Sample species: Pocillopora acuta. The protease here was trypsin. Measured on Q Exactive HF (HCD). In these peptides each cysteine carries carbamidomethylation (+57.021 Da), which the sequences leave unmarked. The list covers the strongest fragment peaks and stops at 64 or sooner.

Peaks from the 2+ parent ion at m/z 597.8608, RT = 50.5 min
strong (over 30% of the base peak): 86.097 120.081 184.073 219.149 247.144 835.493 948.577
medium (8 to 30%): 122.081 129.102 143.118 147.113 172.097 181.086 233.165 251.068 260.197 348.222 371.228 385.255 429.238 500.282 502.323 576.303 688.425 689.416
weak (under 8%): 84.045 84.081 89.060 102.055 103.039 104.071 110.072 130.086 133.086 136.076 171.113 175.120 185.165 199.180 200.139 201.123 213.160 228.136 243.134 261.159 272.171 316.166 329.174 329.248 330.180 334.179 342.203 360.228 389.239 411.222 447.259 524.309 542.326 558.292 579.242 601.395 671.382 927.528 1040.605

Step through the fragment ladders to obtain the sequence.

The precursor is at m/z 597.8608, its charge is 2+, and its neutral mass is 1193.707 Da.

y ladder, starting at 19.018 for water plus a proton, read from the C-terminus:
y1 147.113: +128.095 = K
y2 260.197: +113.084 = L/I
y3 389.239: +129.042 = E
y4 502.323: +113.084 = L/I
y5 601.395: +99.072 = V
y6 688.425: +87.030 = S
y7 835.493: +147.068 = F
y8 948.577: +113.084 = L/I
From the last y ion to the whole peptide (MH+): 246.14 = possibly F + V (order not shown)

b ions in order from the N-terminus, measured from a proton (1.007):
b2 247.144: +246.137 = possibly F + V (order not shown)
b3 360.228: +113.084 = L/I

So far the sequence reads [246.137]LFSVLELK, with masses in place of the unread parts. I and L are not distinguished.

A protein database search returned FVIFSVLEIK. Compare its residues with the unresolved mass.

246.137 = FV (calculated 246.137)
Whole peptide: calculated 1193.706 Da, measured 1193.707.

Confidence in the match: 99%
Annotation: [(147.113, "y1 +K"), (260.197, "y2 +I"), (389.239, "y3 +E"), (502.323, "y4 +L"), (601.395, "y5 +V"), (688.425, "y6 +S"), (835.493, "y7 +F"), (948.577, "y8 +I"), (247.144, "b2 +FV"), (360.228, "b3 +I"), (129.102, "y1-H2O"), (130.086, "y1-NH3"), (371.228, "y3-H2O"), (219.149, "a2"), (185.165, "int VI-CO"), (213.160, "int VI"), (233.165, "int IF-CO"), (243.134, "int LE"), (261.159, "int IF"), (316.166, "int FSV-H2O"), (334.179, "int FSV"), (342.203, "int VLE"), (447.259, "int VIFS"), (84.045, "imm. E-H2O"), (84.081, "imm. K-NH3"), (86.097, "imm. L/I"), (102.055, "imm. E"), (120.081, "imm. F")]